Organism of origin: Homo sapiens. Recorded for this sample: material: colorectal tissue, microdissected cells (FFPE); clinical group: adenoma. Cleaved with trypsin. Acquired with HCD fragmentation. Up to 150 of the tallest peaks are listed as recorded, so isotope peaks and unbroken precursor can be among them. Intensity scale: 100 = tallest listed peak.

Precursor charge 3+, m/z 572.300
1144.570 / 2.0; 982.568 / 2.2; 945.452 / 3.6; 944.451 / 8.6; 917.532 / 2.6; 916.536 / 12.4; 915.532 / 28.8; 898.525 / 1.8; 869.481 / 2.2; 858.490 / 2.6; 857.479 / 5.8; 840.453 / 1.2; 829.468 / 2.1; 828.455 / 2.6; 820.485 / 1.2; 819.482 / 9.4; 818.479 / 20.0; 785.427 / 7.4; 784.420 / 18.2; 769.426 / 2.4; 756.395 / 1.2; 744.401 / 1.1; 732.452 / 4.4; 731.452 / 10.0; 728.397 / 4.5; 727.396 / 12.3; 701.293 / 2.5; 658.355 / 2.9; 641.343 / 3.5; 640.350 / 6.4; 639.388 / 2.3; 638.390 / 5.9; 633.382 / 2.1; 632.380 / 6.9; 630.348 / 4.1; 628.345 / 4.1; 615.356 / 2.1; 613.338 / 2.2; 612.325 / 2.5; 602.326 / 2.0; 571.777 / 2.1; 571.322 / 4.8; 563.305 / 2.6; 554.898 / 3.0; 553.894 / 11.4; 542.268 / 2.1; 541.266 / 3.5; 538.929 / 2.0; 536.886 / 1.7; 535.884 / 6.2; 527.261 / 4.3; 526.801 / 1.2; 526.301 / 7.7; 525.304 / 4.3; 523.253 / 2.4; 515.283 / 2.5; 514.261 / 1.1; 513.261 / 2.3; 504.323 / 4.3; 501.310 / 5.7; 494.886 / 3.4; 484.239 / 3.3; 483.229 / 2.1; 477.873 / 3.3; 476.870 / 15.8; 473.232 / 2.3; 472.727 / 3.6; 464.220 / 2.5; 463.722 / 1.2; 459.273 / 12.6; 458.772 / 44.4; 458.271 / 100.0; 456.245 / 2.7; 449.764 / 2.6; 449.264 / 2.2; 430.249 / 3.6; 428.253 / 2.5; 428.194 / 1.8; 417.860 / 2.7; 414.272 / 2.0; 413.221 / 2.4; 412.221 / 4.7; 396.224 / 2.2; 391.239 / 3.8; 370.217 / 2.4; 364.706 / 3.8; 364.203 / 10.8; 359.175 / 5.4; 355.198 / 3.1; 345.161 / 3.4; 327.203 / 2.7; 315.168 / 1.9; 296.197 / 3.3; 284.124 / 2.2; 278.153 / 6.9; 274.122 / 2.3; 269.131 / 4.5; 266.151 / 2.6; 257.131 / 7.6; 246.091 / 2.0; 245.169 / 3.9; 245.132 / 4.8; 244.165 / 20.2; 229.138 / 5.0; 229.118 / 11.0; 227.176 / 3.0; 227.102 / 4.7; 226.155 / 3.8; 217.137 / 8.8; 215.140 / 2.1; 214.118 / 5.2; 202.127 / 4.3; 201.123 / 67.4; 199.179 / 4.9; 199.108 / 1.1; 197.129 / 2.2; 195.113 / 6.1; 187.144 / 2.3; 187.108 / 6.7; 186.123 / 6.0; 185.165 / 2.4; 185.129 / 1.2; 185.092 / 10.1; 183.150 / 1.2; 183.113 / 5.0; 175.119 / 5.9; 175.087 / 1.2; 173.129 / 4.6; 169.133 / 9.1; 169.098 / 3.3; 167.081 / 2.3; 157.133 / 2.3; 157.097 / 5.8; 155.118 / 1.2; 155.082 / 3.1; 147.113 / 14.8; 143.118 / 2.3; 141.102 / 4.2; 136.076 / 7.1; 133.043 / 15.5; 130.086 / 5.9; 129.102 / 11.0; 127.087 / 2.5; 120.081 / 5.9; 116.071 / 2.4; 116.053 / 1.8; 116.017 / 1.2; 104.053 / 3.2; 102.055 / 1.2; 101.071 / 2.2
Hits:
1. LMNVLSLC(cam)GPESGLPK (0.99)
Mods: carbamidomethylation on C8; Calculated mass: 1713.8794 Da; Neutral mass: 1713.878 Da
Peak annotations:
102.055	immonium E
104.053	immonium M
129.102	y1-H2O
130.086	y1-NH3
133.043	immonium C(cam)
147.113	y1
217.137	a2
226.155	y2-H2O
244.165	y2
245.132	b2
245.169	y2 isotope
284.124	int(GPE)
327.203	int(NVL)
345.161	int(MNV)
355.198	y7-H2O 2+
359.175	b3
364.203	y7 2+
364.706	y7 2+ isotope
414.272	y4
428.194	int(LC(cam)GP)
463.722	y9-H2O 2+
464.220	y9-NH3 2+
472.727	y9 2+
473.232	y9 2+ isotope
484.239	int(PESGL)
501.310	y5
630.348	y6
640.350	b6-H2O
641.343	b6-NH3
658.355	b6
727.396	y7
728.397	y7 isotope
784.420	y8
785.427	y8 isotope
944.451	y9
945.452	y9 isotope
1144.570	y11